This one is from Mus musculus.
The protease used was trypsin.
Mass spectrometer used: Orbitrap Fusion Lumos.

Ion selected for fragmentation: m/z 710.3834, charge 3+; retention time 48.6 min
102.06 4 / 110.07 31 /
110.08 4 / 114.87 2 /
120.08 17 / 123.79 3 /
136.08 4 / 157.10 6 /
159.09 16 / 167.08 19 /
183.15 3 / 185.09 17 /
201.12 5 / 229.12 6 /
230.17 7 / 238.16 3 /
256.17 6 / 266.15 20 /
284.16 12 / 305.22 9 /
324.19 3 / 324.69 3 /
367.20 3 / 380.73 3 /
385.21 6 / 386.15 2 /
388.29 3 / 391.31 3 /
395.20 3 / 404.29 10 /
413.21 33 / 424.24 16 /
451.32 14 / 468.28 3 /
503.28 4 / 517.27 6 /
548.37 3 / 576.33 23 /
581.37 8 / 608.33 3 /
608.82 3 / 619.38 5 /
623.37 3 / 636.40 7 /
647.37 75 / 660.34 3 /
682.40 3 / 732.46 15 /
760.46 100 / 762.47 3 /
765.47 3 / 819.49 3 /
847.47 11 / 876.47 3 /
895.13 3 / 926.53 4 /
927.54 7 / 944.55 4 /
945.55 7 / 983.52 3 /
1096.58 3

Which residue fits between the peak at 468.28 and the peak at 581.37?
The step is 113.09; leucine or isoleucine (L/I) has residue mass 113.08 and matches it.

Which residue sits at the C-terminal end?
Lysine, symbol K.

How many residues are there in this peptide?
Its length is 12 residues.

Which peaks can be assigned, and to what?
immonium E 102.06; immonium H 110.07; immonium Y 136.08; immonium W 159.09; cleaved tag 305.22; b4++ 424.24; y1 451.32; b1 468.28; b5++ 517.27; b2 581.37; b7-H2O++ 608.33; y3-NH3 619.38; y3 636.40; a3 682.40; b4 847.47; y6 983.52; y7 1096.58

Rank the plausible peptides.
1) (tmtpro)-YLEHWLSMEGQK(tmtpro) 0.99

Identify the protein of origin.
Phosphoenolpyruvate carboxykinase [GTP], mitochondrial (Pck2, Q8BH04), residues 511 to 522.

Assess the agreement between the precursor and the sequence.
The calculated m/z equals 710.3830; accordingly, the error equals +0.5 ppm.

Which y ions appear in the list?
y1, y3, y6 and y7.

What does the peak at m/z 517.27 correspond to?
That peak, m/z 517.27, is b5++: the first 5 residues (YLEHW), charge 2+.